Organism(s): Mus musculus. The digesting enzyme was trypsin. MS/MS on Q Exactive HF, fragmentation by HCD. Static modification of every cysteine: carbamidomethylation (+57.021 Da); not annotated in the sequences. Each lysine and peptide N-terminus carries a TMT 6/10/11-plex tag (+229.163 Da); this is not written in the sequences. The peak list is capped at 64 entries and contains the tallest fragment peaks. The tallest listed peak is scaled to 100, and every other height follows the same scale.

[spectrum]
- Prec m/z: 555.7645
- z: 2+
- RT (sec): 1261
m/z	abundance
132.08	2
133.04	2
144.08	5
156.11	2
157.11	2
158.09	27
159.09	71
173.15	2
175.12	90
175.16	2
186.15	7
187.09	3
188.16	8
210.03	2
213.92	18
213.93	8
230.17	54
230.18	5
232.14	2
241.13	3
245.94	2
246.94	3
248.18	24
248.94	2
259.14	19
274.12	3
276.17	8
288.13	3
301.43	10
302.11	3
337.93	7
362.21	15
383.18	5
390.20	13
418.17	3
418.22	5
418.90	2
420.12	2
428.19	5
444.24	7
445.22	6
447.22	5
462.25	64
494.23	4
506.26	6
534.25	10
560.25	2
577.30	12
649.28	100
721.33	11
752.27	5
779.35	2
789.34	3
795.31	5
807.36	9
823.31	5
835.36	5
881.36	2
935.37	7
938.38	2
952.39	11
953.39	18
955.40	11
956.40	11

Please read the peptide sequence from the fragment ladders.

The precursor has m/z 555.7645 and charge 2+, which gives a neutral mass of 1109.514 Da.

y fragments, read from the C-terminus, starting with one water and one proton (19.018):
y1 175.12: +156.10 = R
y2 276.17: +101.05 = T
y3 462.25: +186.08 = W
y? 721.33: +259.08 = tentatively C(+57.02) + V, or M + Q, order unknown
From: last y ion; to: whole peptide (MH+); difference: 389.19 = C(+57.02) with the terminal +229.16

b ions read from the N-terminal end; the starting point is a proton (1.007):
b1 390.20: +389.19 = C(+57.02) with the terminal +229.16
b2 447.22: +57.02 = G
b3 534.25: +87.03 = S
b4 649.28: +115.03 = D
b5 835.36: +186.08 = W
Step from the final b ion to the whole peptide (MH+ - H2O): 257.15 = tentatively R + T, order unknown

Peptide: CGSDWTR | calculated mass: 1109.513 Da.

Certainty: 0.99
What each peak is: 649.28 [b(4)] | 175.12 [y(1)] | 159.09 [immonium W] | 462.25 [y(3)] | 230.17 [tag ion] | 158.09 [y(1)-NH3] | 259.14 [y(2)-NH3] | 362.21 [a(1)] | 390.20 [b(1)] | 721.33 [y(6)] | 534.25 [b(3)] | 807.36 [a(5)] | 276.17 [y(2)] | 444.24 [y(3)-H2O] | 506.26 [a(3)] | 445.22 [y(3)-NH3] | 447.22 [b(2)] | 835.36 [b(5)] | 274.12 [int. DW-CO] | 288.13 [int. WT] | 302.11 [int. DW] | 133.04 [immonium C(cam)] | 560.25 [y(4)-NH3] | 157.11 [y(1)-H2O]